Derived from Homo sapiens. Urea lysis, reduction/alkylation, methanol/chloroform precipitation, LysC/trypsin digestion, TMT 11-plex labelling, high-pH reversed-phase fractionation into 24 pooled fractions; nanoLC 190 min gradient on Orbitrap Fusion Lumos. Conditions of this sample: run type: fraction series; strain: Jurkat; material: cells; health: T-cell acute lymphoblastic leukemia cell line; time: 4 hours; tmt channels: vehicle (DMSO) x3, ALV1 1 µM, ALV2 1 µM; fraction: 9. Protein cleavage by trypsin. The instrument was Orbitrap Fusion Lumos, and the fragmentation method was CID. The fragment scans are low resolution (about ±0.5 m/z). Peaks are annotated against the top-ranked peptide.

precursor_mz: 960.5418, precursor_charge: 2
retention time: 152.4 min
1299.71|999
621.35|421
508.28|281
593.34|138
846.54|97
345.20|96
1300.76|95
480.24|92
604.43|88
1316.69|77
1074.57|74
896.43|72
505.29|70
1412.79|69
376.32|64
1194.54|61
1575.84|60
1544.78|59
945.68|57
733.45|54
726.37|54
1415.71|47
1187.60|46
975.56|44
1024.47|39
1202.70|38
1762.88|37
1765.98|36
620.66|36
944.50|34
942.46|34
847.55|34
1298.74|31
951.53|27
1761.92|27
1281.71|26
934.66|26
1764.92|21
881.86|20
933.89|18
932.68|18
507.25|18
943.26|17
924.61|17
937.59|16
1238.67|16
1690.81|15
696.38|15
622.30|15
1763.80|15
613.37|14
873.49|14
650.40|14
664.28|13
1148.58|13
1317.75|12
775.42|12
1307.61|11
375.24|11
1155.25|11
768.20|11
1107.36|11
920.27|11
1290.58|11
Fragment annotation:
* 376.32 = y1 +K(+229.16)
* 505.29 = y2 +E
* 604.43 = y3 +V
* 733.45 = y4 +E
* 846.54 = y5 +L
* 945.68 = y6 +V
* 1202.70 = y9 +GAE
* 1299.71 = y10 +P
* 1412.79 = y11 +I
* 1575.84 = y12 +Y
* 345.20 = b1 +(+229.16)-D
* 508.28 = b2 +Y
* 621.35 = b3 +I
* 775.42 = b5 +PG
* 975.56 = b7 +AE
* 1187.60 = b9 +VL
* 1316.69 = b10 +E
* 1415.71 = b11 +V
* 1544.78 = b12 +E
* 1281.71 = y10-H2O
* 1298.74 = b10-H2O
* 480.24 = a2
* 593.34 = a3
* 951.53 = p-H2O++
* 622.30 = b3 iso1
* 847.55 = y5 iso1
* 1300.76 = y10 iso1
* 1317.75 = b10 iso1
Best hit: (+229.16)-DYIPGAEVLEVEK(+229.16) (prob. 0.99)
Chemical formula: C82[13C]8H144N16[15N]2O27
Intensity explained: 78%
Precursor neutral mass: 1919.069 Da
Residues whose order the peaks leave open: A6-E7